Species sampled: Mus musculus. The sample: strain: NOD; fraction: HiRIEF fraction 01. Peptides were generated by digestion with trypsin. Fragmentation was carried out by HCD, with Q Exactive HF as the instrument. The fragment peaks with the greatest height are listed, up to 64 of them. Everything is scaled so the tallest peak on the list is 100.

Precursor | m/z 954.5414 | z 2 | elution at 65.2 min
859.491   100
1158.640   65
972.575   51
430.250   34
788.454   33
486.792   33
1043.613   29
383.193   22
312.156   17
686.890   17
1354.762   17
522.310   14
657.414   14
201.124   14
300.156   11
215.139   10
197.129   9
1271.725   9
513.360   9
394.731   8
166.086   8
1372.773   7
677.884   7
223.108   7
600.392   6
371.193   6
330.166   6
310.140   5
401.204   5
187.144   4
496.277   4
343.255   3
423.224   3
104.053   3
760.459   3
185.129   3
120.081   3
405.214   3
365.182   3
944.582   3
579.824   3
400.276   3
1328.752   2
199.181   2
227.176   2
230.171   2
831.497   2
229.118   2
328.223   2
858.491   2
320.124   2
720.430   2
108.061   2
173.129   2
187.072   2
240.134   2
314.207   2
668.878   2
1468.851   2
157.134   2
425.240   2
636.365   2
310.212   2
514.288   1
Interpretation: [TMT6plex]-LGLSGMAIADITLLSGF
How sure: secure, 99%
Formula: C84[13C]4H147N18[15N]O25S
Monoisotopic mass: 1907.0641 Da
Share of listed intensity explained: 75%
Precursor neutral mass: 1907.068 Da
Termini: one end was not made by the enzyme
Stretches of unproven order: none
Ions assigned:
859.491   100 b7
1158.640   65 b10
972.575   51 b8
430.250   34 ?
788.454   33 b6
486.792   33 ?
1043.613   29 b9
383.193   22 ?
312.156   17 int(DIT-H2O)
686.890   17 ?
1354.762   17 b12-H2O
522.310   14 ?
657.414   14 b5
201.124   14 int(LS)
300.156   11 int(IAD)
215.139   10 int(IT)
197.129   9 int(IT-H2O)
1271.725   9 b11
513.360   9 b3
394.731   8 ?
166.086   8 y1
1372.773   7 b12
677.884   7 ?
223.108   7 y2
600.392   6 b4
371.193   6 int(AIAD)
330.166   6 int(DIT)
310.140   5 y3
401.204   5 int(ADIT)
187.144   4 int(IT-CO)
496.277   4 ?
343.255   3 b1
423.224   3 y4
104.053   3 immonium M
760.459   3 a6
185.129   3 int(AI)
120.081   3 immonium F
405.214   3 y4-H2O
365.182   3 ?
944.582   3 a8
579.824   3 ?
400.276   3 b2
1328.752   2 ?
199.181   2 int(LL-CO)
227.176   2 int(LL)
230.171   2 cleaved tag
831.497   2 a7
229.118   2 int(DI)
328.223   2 int(ITL)
858.491   2 ?
320.124   2 ?
720.430   2 ?
108.061   2 ?
173.129   2 int(LS-CO)
187.072   2 int(AD)
240.134   2 ?
314.207   2 int(LLS)
668.878   2 ?
1468.851   2 ?
157.134   2 int(AI-CO)
425.240   2 ?
636.365   2 ?
310.212   2 int(ITL-H2O)
514.288   1 ?